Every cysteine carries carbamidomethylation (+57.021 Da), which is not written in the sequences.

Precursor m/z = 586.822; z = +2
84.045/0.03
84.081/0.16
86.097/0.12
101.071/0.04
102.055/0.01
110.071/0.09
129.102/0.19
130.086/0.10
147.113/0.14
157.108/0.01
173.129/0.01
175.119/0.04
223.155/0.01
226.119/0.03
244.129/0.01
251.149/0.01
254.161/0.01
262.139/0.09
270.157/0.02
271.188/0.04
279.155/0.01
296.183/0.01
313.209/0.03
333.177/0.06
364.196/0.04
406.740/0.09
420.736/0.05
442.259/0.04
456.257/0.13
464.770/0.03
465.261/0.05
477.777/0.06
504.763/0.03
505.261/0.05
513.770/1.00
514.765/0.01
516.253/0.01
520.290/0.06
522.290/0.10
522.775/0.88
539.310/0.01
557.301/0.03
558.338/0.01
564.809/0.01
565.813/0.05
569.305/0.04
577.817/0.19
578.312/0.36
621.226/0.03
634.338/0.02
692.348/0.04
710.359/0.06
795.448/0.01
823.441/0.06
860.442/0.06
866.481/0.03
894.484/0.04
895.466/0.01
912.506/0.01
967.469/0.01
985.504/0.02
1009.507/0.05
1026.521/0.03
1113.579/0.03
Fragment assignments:
147.113  y1 +K
262.139  y2 +D
333.177  y3 +A
634.338  y6 +TSL
860.442  y8 +PE
313.209  b2 +RR
539.310  b4 +PE
364.196  b6++ +TS
420.736  b7++ +L
456.257  b8++ +A
513.770  b9++ +D
129.102  y1-H2O
130.086  y1-NH3
244.129  y2-H2O
296.183  b2-NH3
710.359  b6-NH3
823.441  b7-NH3
894.484  b8-NH3
1009.507  b9-NH3
504.763  b9-H2O++
505.261  b9-NH3++
577.817  precursor-H2O++
578.312  precursor-NH3++
254.161  internal RP
84.045  Imm-E-H2O
84.081  Imm-K-NH3
86.097  Imm-L/I
102.055  Imm-E
Possible peptides:
  RRPETSLADK: 99%
Theoretical neutral mass: 1171.6309 Da
Backbone bonds with an ion: 6 of 9
Precursor neutral mass: 1171.629 Da

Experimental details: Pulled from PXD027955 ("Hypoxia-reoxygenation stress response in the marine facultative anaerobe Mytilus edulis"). The sample analysed here came from Mytilus edulis. Experimental condition: material: digestive gland mitochondria; extract: phosphoprotein enrichment; treatment: normoxic control. The proteins were cleaved with trypsin. Instrument = Q Exactive.